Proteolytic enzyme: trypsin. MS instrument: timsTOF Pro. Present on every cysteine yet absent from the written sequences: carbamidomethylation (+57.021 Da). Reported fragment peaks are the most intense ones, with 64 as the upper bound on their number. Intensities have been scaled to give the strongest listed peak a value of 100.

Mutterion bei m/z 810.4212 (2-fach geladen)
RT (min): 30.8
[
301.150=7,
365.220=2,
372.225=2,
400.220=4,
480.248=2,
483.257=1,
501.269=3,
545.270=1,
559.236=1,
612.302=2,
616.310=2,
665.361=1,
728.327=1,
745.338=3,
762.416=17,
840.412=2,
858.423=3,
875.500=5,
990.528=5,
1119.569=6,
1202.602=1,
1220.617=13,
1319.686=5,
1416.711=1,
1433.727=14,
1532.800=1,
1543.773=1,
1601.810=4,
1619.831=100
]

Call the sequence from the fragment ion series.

The 2+ precursor ion, m/z 810.4212, has neutral mass 1618.828 Da.

With water plus a proton (19.018) as the starting point, the y ladder from the C-terminus reads:
y ion 365.220: +346.202 = a stretch that the mass alone does not identify
y ion 480.248: +115.028 = D
y ion 665.361: +185.113 = a gap (could be G + K, in either order)
y ion 762.416: +97.055 = P
y ion 875.500: +113.084 = L/I
y ion 990.528: +115.028 = D
y ion 1119.569: +129.041 = E
y ion 1220.617: +101.048 = T
y ion 1319.686: +99.069 = V
y ion 1433.727: +114.041 = N
y ion 1532.800: +99.073 = V
Intact peptide (MH+) less the final y ion: 87.04 = S

In the b series, reading runs from the N-terminus and begins at a proton (1.007):
b ion 301.150: +300.143 = a stretch that the mass alone does not identify
b ion 400.220: +99.070 = V
b ion 501.269: +101.049 = T
b ion 745.338: +244.069 = a gap (could be D + E, or M(+15.99) + P, in either order)
b ion 858.423: +113.085 = L/I

These steps get as far as SVNVTEDLP[gap 185.113]D[gap 346.202], leaving the gaps open. Any L could be I.

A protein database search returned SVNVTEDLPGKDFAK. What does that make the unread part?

Gap 185.113 -> GK (185.116)
Gap 346.202 -> FAK (346.200)
Total: 1618.820 Da calculated, 1618.828 Da from the precursor.

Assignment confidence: very high, 99%
Peak identities:
1619.831 precursor
762.416 y7
1433.727 y13
1220.617 y11
301.150 b3
1119.569 y10
875.500 y8
1319.686 y12
990.528 y9
400.220 b4
745.338 b7
501.269 b5
858.423 b8
372.225 a4
616.310 int PGKDFA
480.248 y4
612.302 b6-H2O
840.412 b8-H2O
365.220 y3
1416.711 y13-NH3
665.361 y6
483.257 b5-H2O
1532.800 y14
1202.602 y11-H2O
545.270 int PGKDF